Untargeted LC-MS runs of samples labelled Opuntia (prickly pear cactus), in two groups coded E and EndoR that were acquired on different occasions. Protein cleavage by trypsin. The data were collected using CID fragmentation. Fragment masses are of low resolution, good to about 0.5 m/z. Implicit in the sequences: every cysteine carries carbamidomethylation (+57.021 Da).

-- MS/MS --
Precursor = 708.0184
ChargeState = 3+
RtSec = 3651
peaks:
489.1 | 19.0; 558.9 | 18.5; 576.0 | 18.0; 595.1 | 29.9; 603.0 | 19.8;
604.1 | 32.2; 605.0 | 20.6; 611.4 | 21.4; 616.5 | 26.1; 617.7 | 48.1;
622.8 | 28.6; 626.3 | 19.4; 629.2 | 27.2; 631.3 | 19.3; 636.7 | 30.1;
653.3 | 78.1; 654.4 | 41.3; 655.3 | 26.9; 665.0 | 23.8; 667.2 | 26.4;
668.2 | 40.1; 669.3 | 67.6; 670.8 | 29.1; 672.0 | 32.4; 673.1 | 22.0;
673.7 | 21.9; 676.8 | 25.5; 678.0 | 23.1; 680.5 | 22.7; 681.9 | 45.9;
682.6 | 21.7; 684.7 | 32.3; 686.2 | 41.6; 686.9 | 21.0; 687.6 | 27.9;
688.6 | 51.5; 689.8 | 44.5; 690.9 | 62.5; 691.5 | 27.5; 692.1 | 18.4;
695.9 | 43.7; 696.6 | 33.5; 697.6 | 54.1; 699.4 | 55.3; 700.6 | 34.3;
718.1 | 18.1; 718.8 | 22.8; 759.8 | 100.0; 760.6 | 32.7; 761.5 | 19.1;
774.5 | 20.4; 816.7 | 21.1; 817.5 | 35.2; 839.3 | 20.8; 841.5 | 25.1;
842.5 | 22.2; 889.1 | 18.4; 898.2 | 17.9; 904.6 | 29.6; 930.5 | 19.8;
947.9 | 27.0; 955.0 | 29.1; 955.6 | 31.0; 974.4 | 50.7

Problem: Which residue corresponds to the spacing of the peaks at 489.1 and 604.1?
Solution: A gap of 115.0 fits aspartate (D), residue mass 115.0.

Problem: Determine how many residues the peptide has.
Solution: Number of residues: 19.

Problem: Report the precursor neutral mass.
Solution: 2121.033 Da, from (m/z − 1.00728) × 3.

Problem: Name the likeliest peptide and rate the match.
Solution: HYQPYGDIFIANVDGSGIR
Probability: 95%

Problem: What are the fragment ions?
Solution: y5 489.1, y6 604.1, b10++ 617.7, b11++ 653.3, b13++ 759.8, y8 or b14++ 817.5, b8 or b18++ 974.4

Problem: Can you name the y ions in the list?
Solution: y5 and y6.

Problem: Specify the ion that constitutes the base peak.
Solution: m/z 759.8 represents b13++, namely the first 13 residues (HYQPYGDIFIANV), charge 2+.